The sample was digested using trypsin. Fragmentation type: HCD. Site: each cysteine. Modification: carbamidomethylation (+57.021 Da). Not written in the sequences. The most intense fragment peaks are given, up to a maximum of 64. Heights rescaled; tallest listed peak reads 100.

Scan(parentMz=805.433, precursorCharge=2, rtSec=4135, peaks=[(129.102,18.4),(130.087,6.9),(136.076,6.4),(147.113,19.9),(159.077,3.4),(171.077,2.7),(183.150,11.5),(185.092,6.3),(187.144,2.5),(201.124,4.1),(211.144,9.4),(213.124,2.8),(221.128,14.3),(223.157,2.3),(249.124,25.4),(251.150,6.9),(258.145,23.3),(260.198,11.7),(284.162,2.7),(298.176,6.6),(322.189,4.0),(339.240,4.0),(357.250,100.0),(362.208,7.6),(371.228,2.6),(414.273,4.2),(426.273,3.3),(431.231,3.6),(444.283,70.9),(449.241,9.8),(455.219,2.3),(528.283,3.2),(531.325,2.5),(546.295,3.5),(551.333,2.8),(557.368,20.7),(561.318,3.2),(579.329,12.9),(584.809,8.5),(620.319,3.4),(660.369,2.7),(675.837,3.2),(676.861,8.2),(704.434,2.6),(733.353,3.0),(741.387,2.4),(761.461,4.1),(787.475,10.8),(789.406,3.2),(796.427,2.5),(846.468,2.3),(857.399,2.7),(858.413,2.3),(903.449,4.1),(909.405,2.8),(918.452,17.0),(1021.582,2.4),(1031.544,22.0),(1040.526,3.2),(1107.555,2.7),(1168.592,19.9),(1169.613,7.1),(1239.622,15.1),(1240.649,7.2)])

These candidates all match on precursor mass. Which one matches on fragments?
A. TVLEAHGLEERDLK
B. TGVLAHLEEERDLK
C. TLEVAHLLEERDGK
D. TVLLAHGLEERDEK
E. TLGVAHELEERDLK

B
Match counts for b and y ions: 7 for A, 17 for B, 2 for C, 3 for D and 13 for E.

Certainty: secure
Peak assignments:
y1-H2O	129.102
y1-NH3	130.087
y1	147.113
b2	159.077
b3	258.145
y2	260.198
internal LAH	322.189
b4	371.228
y4	531.325
a6	551.333
b6-H2O	561.318
b6	579.329
y9^2	584.809
y10^2	620.319
y5	660.369
b12^2	675.837
y11^2	676.861
y6	789.406
p-H2O^2	796.427
y7	918.452
y8	1031.544
y9	1168.592
y10	1239.622